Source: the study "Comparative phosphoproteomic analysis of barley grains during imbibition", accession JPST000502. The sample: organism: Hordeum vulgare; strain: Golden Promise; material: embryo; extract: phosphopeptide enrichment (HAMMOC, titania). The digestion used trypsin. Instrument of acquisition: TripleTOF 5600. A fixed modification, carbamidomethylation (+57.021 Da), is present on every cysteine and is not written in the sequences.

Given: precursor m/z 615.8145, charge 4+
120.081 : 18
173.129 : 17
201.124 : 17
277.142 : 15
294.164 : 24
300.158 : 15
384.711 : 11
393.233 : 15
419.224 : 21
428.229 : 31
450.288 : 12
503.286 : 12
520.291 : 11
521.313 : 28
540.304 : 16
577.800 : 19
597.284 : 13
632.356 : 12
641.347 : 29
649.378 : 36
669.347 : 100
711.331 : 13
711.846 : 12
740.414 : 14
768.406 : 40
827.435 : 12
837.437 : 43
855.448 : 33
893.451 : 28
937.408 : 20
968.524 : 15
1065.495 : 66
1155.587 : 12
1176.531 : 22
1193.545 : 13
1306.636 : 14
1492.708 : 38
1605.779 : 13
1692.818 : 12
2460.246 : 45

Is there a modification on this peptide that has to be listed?
None.

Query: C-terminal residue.
Lysine, written K.

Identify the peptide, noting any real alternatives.
HRVFEVSLADLQGDEDQAFRK - secure

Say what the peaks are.
y3	450.288
y4	521.313
y5	649.378
y7	893.451
y9	1065.495
y10	1193.545
y10^2	597.284
y11	1306.636
y12^2	711.331
y13	1492.708
y14	1605.779
y15	1692.818
b2	294.164
b3	393.233
b4	540.304
b5	669.347
b6	768.406
b6^2	384.711
b7	855.448
b7^2	428.229
b8	968.524
b9^2	520.291
b10^2	577.800
y5-NH3	632.356
y10-NH3	1176.531
b2-NH3	277.142
b7-H2O	837.437
b7-H2O^2	419.224
a5	641.347
internal SL-CO	173.129
internal SL	201.124
internal LAD	300.158
imm F	120.081

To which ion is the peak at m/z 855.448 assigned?
m/z 855.448, ion b7, the first 7 residues (HRVFEVS), charge 1+.

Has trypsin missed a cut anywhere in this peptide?
The peptide has 2, after R2 and R20.

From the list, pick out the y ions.
y3, y4, y5, y7, y9, y10, y11, y12, y13, y14 and y15.

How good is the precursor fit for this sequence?
A theoretical m/z of 615.8121 puts the error at +3.9 ppm.